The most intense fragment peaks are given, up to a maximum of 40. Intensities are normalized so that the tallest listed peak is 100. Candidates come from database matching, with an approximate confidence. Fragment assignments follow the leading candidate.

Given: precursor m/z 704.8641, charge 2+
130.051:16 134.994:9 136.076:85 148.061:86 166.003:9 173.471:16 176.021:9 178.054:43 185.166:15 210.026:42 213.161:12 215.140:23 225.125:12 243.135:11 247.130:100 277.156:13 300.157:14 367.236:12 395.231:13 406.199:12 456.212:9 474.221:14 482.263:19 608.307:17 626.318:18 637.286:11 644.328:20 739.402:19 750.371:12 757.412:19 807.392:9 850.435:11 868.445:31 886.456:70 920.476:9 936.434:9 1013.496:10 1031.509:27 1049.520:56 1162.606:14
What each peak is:
148.061: y(1)+
247.130: y(2)+
243.135: b(2)+
300.157: b(3)+
644.328: b(7)+
757.412: b(8)+
886.456: b(9)+
1049.520: b(10)+
1162.606: b(11)+
130.051: y(1)-H2O+
225.125: b(2)-H2O+
395.231: b(4)-H2O+
482.263: b(5)-H2O+
626.318: b(7)-H2O+
739.402: b(8)-H2O+
868.445: b(9)-H2O+
1031.509: b(10)-H2O+
215.140: a(2)+
185.166: int LV-CO
213.161: int LV
277.156: int YL
406.199: int LEY
136.076: imm(Y)
Rank 1: ELGLSSGLEYLVE
Confidence: 99%
Also possible: nothing close
Mods: none
Calculated mass: 1407.7133 Da
Error: +0.2 ppm
Bonds covered: 8 of 12
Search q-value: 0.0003
Observed mass: 1407.714 Da

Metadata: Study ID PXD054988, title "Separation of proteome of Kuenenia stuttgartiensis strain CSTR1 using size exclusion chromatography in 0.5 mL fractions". Sample from Candidatus Kuenenia stuttgartensis. Cell extract of the anammox bacterium Kuenenia stuttgartiensis strain CSTR1 was separated by size exclusion chromatography into 0.5 mL fractions. Each fraction and the crude extract were analysed by shotgun proteomics to map protein elution profiles. Conditions of this sample: run type: fraction series; strain: CSTR1; material: cell extract; extract: size exclusion fraction F3 (0.5 mL); fraction: F3. Proteins were proteolysed with trypsin. Instrument used: Orbitrap Fusion. Fragmentation used: HCD.